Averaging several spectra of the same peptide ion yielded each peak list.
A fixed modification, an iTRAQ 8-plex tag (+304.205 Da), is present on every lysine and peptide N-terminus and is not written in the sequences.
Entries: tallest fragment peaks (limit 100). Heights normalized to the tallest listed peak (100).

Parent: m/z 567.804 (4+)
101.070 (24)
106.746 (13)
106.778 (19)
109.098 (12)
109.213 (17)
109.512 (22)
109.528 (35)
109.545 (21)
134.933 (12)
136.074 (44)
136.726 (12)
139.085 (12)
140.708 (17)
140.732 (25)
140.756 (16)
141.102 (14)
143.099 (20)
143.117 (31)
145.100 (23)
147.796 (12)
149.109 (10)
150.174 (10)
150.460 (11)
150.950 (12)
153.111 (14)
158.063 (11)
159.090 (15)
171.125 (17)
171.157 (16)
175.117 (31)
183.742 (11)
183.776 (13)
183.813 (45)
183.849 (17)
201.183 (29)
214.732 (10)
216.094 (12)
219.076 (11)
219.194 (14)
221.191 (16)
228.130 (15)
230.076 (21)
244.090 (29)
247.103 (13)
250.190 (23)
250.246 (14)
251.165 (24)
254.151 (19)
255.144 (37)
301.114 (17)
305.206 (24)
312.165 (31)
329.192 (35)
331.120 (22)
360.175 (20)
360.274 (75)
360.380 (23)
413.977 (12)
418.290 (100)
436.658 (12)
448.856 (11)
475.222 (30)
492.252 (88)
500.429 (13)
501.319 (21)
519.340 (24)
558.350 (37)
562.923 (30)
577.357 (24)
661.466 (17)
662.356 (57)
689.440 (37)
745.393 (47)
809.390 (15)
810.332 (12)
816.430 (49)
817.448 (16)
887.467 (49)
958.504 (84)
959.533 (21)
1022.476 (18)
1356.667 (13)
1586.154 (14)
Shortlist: {"LTGITGGDQVAAAM[Oxidation]GIYGPR": "90%"}
Modified residues: oxidation on M14
Calculated monoisotopic mass: 2267.1887 Da
Protein: Sedoheptulose-1,7-bisphosphatase, chloroplastic (At3g55800, P46283)
Location: 203-222
Interpreted peaks: 101.07 [Imm-Q] | 136.07 [Imm-Y] | 175.12 [y1] | 216.09 [int TGG] | 230.08 [int GGD] | 255.14 [y2-NH3] | 301.11 [int GDQ] | 305.21 [intact tag] | 312.17 [y3-NH3] | 329.19 [y3] | 331.12 [int TGGD] | 418.29 [b1] | 475.22 [y4-NH3] | 492.25 [y4] | 519.34 [b2] | 558.35 [b3-H2O] | 662.36 [y6] | 689.44 [b4] | 745.39 [y7-CH4SO] | 809.39 [y7] | 816.43 [y8-CH4SO] | 887.47 [y9-CH4SO] | 958.50 [y10-CH4SO]

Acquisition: The sample was obtained from Arabidopsis thaliana. Fragmentation used: HCD.